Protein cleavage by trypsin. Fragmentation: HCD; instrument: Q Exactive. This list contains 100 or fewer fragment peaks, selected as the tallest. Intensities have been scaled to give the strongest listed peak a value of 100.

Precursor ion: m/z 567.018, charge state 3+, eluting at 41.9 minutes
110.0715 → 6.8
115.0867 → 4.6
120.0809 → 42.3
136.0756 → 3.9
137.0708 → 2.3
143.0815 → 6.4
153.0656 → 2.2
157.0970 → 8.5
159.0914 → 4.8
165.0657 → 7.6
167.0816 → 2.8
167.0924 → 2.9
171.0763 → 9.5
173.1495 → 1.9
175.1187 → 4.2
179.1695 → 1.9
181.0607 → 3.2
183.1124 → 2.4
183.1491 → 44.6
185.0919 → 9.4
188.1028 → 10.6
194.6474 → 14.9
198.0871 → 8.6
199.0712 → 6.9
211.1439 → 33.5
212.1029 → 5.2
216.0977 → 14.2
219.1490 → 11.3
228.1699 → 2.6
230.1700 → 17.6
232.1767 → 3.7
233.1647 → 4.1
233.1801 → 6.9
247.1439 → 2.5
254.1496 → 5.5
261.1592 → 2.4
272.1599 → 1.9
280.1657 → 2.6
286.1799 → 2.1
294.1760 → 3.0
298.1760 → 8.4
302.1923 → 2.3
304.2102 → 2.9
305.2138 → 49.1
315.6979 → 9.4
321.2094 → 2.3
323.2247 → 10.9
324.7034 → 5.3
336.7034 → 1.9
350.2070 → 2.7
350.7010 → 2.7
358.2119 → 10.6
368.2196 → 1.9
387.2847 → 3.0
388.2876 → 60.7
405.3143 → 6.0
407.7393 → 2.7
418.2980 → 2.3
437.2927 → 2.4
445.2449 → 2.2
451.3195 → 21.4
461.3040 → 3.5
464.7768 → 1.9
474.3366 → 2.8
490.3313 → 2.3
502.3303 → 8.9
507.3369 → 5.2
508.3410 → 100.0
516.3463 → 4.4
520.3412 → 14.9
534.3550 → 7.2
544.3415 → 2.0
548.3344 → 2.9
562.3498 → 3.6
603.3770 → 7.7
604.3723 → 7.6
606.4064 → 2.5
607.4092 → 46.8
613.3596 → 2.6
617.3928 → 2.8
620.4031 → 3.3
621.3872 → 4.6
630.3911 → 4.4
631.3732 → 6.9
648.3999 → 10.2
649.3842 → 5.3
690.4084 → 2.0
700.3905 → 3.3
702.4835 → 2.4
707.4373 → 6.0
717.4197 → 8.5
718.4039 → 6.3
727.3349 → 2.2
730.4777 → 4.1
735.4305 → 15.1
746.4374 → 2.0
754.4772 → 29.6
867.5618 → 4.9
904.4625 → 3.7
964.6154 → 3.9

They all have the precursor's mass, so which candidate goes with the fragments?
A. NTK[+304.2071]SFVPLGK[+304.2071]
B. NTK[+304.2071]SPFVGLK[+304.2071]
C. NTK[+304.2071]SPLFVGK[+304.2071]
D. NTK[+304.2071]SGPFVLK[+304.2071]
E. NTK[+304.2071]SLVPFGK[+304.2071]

(C)

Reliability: 99%
Annotated peaks: {"immonium F": 120.08, "int(VG)": 157.10, "int(SP-18)": 167.08, "int(PL-28)": 183.15, "int(SP)": 185.09, "a2": 188.10, "b2-18": 198.09, "b2-17": 199.07, "int(PL)": 211.14, "b2": 216.10, "int(FV-28)": 219.15, "int(LF-28)": 233.16, "int(FV)": 247.14, "int(LF)": 261.16, "int(SPL-18)": 280.17, "int(SPL)": 298.18, "y3(2+)": 304.21, "cleaved tag": 305.21, "b3-18(2+)": 315.70, "b3(2+)": 324.70, "int(PLF)": 358.21, "b4(2+)": 368.22, "b5-18(2+)": 407.74, "int(SPLF)": 445.24, "y1": 451.32, "b6-17(2+)": 464.78, "y2-18": 490.33, "int(K[+304.2071]S-18)": 502.33, "y2": 508.34, "int(TK[+304.2071]-18)": 516.35, "int(K[+304.2071]S)": 520.34, "int(TK[+304.2071])": 534.36, "int(TK[+304.2071]S-18)": 603.38, "y3": 607.41, "int(K[+304.2071]SP)": 617.39, "a3": 620.40, "int(TK[+304.2071]S)": 621.39, "b3-18": 630.39, "b3-17": 631.37, "b3": 648.40, "a4": 707.44, "b4-18": 717.42, "b4-17": 718.40, "int(K[+304.2071]SPL)": 730.48, "b4": 735.43, "y4": 754.48, "y5": 867.56, "y6": 964.62}